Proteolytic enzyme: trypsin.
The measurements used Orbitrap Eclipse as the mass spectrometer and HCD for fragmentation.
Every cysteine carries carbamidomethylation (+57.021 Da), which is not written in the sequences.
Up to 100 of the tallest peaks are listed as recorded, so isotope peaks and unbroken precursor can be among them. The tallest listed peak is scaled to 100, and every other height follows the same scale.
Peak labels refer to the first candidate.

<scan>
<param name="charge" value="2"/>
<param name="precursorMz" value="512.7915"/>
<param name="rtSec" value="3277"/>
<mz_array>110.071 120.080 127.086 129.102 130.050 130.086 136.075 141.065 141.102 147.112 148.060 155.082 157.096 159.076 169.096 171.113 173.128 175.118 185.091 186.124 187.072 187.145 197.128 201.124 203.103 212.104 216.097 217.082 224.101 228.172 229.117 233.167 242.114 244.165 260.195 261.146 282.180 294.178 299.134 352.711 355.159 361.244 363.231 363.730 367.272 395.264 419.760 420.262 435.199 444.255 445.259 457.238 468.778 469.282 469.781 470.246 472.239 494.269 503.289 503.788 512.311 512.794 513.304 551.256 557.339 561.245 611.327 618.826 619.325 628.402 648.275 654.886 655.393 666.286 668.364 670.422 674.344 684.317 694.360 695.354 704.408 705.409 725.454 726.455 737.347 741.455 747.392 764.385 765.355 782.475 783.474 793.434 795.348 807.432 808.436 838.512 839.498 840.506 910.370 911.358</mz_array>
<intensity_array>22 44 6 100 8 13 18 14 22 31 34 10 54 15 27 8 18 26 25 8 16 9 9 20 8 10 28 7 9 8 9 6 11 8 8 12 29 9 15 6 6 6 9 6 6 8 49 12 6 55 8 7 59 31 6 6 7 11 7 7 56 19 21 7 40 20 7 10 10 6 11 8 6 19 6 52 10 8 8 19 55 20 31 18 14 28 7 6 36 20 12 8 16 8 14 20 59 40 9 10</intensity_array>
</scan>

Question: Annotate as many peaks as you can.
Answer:
mz,ion
175.118,y1
444.255,y4
557.339,y5
670.422,y6
741.455,y7
838.512,y8
419.760,y8++
187.072,b2
355.159,b4
159.076,a2
503.788,precursor-H2O++
512.794,precursor++
420.262,y8++ isotope
445.259,y4 isotope

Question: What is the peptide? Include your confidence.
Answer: GEPAIIPATR (fairly high, 95%)
Apparently also in the isolation window: VKEDPDQGESMKPLTFAR, 4+, precursor 512.76. Ions: b2 228.172, b4 472.239, y4 494.269, b6 684.317, y6 704.408